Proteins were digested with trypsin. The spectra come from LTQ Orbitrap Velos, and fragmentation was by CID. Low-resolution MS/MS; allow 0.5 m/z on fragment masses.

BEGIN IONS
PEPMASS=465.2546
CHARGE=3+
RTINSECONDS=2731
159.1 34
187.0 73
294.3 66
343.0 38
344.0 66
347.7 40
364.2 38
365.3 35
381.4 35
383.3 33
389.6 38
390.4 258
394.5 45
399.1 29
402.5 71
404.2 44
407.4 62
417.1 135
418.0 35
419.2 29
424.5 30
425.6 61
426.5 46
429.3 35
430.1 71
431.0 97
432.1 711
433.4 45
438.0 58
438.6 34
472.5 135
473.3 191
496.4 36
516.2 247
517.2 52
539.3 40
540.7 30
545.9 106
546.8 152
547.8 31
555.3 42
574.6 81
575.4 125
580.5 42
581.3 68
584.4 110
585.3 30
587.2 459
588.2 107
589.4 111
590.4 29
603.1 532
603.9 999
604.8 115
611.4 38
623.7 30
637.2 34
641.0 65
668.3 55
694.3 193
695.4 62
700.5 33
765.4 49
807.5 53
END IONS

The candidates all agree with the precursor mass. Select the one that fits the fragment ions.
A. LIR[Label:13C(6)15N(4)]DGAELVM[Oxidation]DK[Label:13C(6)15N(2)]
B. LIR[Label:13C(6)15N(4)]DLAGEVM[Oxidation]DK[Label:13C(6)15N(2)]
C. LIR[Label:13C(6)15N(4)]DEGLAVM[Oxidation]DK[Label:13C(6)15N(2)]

C, namely LIR[Label:13C(6)15N(4)]DEGLAVM[Oxidation]DK[Label:13C(6)15N(2)]. Totals of matched b and y ions: 6 for A, 4 for B and 12 for C.

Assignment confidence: 0.99
Assignments: y3-H2O at 399.1, y3 at 417.1, y3 M+1 at 418.0, b8-H2O^2+ or b8-NH3^2+ at 431.0, y4 at 516.2, y4 M+1 at 517.2, y10-H2O^2+ at 575.4, y10^2+ at 584.4, y5 at 587.2, y5 M+1 at 588.2, b5 at 637.2, y11^2+ at 641.0, b6 at 694.3, b6 M+1 at 695.4, b7 at 807.5